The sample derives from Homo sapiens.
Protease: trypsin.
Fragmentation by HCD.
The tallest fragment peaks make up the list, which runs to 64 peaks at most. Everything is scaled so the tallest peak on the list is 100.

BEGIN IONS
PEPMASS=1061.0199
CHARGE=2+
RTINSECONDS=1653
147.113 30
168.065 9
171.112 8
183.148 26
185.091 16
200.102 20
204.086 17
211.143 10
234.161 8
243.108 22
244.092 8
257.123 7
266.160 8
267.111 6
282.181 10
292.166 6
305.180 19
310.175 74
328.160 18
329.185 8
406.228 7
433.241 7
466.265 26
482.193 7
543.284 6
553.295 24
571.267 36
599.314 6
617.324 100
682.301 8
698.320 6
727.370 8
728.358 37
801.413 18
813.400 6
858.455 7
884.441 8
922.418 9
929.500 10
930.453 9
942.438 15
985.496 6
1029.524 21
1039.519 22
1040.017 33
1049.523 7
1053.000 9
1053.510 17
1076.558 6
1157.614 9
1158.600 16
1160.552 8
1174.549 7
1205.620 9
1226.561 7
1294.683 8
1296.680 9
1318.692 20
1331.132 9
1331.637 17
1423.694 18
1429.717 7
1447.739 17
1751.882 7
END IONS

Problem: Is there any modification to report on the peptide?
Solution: Yep: carbamylation on the N-terminus.

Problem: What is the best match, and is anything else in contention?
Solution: [Carbamyl]-AQQNNVEHKVETFSGVYK
Certainty: confident
Runners-up: n/a

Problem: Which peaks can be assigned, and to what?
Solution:
  147.113 y1
  310.175 y2
  466.265 y4
  553.295 y5
  801.413 y7
  930.453 y8
  1029.524 y9
  1157.614 y10
  1294.683 y11
  243.108 b2
  698.320 b6
  292.166 y2-H2O
  1174.549 b10-NH3
  328.160 internal NNV

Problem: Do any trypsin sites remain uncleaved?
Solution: 1 skipped, after K9.